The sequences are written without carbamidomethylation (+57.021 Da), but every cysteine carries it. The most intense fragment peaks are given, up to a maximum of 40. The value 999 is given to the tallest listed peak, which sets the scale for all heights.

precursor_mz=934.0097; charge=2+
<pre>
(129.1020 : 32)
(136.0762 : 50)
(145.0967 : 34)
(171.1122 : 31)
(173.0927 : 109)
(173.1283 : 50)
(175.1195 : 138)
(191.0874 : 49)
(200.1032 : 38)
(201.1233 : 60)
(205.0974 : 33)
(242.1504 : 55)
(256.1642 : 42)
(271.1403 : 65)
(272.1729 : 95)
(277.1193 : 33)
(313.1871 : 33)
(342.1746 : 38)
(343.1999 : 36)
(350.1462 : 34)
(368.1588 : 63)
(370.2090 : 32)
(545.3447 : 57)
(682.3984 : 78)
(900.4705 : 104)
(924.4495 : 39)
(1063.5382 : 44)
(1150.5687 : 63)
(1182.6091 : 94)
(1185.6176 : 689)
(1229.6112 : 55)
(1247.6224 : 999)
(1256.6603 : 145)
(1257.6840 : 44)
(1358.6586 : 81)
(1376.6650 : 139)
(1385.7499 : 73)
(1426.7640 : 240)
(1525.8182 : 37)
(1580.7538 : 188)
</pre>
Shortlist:
1. AQAAVGLAPSAAAEAVTAAAR (good)
Elemental formula: C79H135N25O27
Calculated mass: 1865.9959 Da
Error: +4.8 ppm
Share of listed intensity explained: 37%
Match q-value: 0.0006
Source protein: 3-carboxy-cis,cis-muconate cycloisomerase (pcaB2, A0ABY3YVW1)
Location: 62-82
Neutral mass: 1866.005 Da
Order taken from the database: A1-Q2, G6-L7, P9-A20
Identified fragments:
y1: 175.1195
b2: 200.1032
int. AAV: 242.1504
b3: 271.1403
b4: 342.1746
int. AVTA: 343.1999
int. QAAV: 370.2090
b8: 682.3984
y13: 1185.6176
y14: 1256.6603
y16: 1426.7640
y17: 1525.8182

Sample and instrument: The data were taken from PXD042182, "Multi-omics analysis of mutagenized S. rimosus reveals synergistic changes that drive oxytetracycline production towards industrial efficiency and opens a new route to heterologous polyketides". Source species: Streptomyces rimosus subsp. rimosus. Experimental condition: material: cells. Proteolytic enzyme: trypsin. Source instrument: Q Exactive HF. Charge deconvolution was applied to those fragments whose charge was readable.